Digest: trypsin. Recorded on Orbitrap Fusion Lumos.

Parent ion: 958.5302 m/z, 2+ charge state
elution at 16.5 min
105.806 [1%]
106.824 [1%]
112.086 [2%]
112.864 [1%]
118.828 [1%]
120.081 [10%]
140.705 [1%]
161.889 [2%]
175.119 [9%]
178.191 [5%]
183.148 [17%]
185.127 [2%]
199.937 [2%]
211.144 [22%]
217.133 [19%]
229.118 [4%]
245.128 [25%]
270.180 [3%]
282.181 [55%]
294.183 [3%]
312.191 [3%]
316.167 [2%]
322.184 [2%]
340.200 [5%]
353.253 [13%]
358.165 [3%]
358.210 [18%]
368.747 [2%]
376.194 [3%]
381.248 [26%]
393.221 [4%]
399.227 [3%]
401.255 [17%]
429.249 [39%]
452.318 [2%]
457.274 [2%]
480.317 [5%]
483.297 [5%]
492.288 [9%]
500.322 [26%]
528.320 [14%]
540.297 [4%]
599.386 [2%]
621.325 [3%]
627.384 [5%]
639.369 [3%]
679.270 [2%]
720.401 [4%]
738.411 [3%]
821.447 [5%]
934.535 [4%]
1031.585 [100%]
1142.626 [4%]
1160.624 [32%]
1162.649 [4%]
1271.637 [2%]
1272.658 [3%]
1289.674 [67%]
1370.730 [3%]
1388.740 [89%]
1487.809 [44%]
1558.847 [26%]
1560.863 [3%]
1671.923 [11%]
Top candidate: FPLAVVEEPITVEVAFR
Est. probability: 0.99
Lower-ranked matches: none
Formula: C91H142N20O25 | Monoisotopic mass: 1915.0455 Da | Explained intensity: 92% | Bond coverage: 15 of 16 | Precursor neutral mass: 1915.046 Da | Stretches of unproven order: F1-P2
Ions assigned:
ion	m/z
imm R-NH3	112.09
imm F	120.08
y(1)	175.12
PL-CO internal	183.15
LA internal	185.13
PL internal	211.14
a(2)	217.13
VE internal	229.12
b(2)	245.13
AVV internal	270.18
PLA internal	282.18
PIT internal	312.19
y(2)	322.18
b(3)-H2O	340.20
b(3)	358.21
y(3)-NH3	376.19
PLAV internal	381.25
y(3)	393.22
a(4)	401.26
b(4)	429.25
PLAVV internal	480.32
y(4)	492.29
a(5)	500.32
b(5)	528.32
PITVE internal	540.30
a(6)	599.39
y(5)	621.33
b(6)	627.38
PITVEV internal	639.37
y(6)	720.40
b(7)-H2O	738.41
y(7)	821.45
y(8)	934.54
y(9)	1031.59
y(10)-H2O	1142.63
y(10)	1160.62
y(11)-NH3	1272.66
y(11)	1289.67
y(12)-H2O	1370.73
y(12)	1388.74
y(13)	1487.81
y(14)	1558.85
y(15)	1671.92